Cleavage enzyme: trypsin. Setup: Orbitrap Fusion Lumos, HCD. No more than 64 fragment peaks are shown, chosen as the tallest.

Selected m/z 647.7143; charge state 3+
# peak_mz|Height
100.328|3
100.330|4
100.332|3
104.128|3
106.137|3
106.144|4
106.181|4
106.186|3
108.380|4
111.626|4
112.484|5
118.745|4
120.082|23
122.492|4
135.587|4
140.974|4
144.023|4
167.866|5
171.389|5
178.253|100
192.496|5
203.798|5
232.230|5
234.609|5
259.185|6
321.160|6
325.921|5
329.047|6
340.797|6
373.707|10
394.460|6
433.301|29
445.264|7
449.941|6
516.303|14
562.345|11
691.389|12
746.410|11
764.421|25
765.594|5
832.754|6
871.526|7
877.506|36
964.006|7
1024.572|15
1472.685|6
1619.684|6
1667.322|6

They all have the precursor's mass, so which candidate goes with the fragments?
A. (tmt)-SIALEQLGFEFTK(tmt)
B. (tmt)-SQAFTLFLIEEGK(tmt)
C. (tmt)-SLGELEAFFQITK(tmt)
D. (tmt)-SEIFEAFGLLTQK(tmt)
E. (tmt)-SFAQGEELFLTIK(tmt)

B
Series b and y, matched ions: 1 for A, 8 for B, 0 for C, 0 for D and 0 for E.

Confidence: 99%
Fragment annotation: 120.082 -> immonium F, 433.301 -> y2, 445.264 -> b2, 516.303 -> b3, 562.345 -> y3, 691.389 -> y4, 746.410 -> b5-H2O, 764.421 -> b5, 877.506 -> b6, 1024.572 -> b7